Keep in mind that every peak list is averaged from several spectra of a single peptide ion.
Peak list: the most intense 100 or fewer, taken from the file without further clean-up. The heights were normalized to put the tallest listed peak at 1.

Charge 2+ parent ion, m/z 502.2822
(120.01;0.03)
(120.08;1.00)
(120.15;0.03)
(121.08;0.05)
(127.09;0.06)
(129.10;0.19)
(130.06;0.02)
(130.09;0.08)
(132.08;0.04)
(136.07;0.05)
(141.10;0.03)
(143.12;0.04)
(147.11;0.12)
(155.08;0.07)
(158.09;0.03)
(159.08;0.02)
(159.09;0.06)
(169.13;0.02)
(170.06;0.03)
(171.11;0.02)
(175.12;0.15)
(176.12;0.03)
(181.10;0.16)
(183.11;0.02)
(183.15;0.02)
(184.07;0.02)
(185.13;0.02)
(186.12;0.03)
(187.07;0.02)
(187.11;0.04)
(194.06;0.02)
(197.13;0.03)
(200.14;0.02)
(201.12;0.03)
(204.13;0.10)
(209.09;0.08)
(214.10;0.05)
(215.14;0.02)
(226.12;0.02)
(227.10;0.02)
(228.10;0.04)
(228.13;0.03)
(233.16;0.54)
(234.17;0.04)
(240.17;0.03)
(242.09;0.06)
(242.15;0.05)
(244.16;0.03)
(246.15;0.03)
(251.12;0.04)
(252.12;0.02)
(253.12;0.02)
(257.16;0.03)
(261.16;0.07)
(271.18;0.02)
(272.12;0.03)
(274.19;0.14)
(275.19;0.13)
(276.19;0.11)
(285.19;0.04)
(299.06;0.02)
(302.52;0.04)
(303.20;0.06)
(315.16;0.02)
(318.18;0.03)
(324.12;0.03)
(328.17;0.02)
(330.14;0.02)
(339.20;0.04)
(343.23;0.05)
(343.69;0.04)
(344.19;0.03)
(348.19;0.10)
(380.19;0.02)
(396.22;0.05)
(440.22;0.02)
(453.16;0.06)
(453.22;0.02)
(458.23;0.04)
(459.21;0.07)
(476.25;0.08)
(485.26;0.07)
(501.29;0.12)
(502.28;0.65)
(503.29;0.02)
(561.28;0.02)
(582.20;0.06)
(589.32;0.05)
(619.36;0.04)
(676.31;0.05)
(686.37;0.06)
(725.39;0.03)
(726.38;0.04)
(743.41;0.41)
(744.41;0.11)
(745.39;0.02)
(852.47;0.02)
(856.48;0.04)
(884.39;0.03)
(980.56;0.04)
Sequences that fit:
1. FIGPLQSNK 0.99
Theoretical neutral mass: 1002.5498 Da
Intensity explained: 59%
Backbone bonds with an ion: 8 of 8
Protein's organism: Escherichia coli
Stretches of unproven order: none
Marked peaks: 147.11 y1, 348.19 y3, 476.25 y4, 589.32 y5, 686.37 y6, 343.69 y6^2, 856.48 y8, 261.16 b2, 318.18 b3, 743.41 b7, 129.10 y1-18, 130.09 y1-17, 458.23 y4-18, 459.21 y4-17, 725.39 b7-18, 726.38 b7-17, 233.16 a2, 502.28 p^2, 127.09 int. GP-28, 143.12 int. IG-28, 155.08 int. GP, 171.11 int. IG, 242.15 int. LQ, 330.14 int. QSN, 339.20 int. PLQ, 396.22 int. GPLQ, 120.08 imm(F), 121.08 imm(F) M+1, 234.17 a2 M+1, 344.19 y6^2 M+1, 744.41 b7 M+1

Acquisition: The sample derives from Escherichia coli. Peptides were fragmented with HCD.